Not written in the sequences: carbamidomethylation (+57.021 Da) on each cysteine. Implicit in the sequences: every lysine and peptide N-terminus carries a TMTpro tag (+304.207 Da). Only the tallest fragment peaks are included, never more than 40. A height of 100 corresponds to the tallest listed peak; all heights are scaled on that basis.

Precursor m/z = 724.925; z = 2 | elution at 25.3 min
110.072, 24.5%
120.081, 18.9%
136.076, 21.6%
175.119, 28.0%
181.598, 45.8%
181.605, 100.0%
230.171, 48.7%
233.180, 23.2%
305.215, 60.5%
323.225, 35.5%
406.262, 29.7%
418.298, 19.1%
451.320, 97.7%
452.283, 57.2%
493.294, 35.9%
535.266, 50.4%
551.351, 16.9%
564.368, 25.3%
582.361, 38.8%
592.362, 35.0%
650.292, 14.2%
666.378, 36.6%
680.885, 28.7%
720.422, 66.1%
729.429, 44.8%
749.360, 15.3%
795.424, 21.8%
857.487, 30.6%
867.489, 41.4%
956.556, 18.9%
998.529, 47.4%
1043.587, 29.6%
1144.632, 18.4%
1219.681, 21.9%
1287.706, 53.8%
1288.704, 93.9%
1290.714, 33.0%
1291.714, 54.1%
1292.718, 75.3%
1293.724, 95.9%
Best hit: TSVQFMK (0.99)
Molecular formula: C53[13C]14H111N11[15N]4O17S | Monoisotopic mass: 1447.8354 Da | Intensity explained: 38% | Bonds covered: 6 of 6 | Species: Mus musculus | Precursor neutral mass: 1447.835 Da | Order not shown by the fragments: none
Interpreted peaks:
| m/z | ion |
|---|---|
| 120.08 | F immonium |
| 305.22 | tag ion |
| 406.26 | b1 |
| 451.32 | y1 |
| 493.29 | b2 |
| 564.37 | a3 |
| 582.36 | y2 |
| 592.36 | b3 |
| 720.42 | b4 |
| 729.43 | y3 |
| 857.49 | y4 |
| 867.49 | b5 |
| 956.56 | y5 |
| 998.53 | b6 |
| 1043.59 | y6 |

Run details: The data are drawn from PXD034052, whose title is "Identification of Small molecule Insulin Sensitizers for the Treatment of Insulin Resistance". Sample source (organism): Mus musculus. The sample: multiplex: pooled TMTpro-16plex channels of mixed experimental conditions. Proteolytic enzyme: trypsin. Run on Orbitrap Eclipse, fragmented with HCD.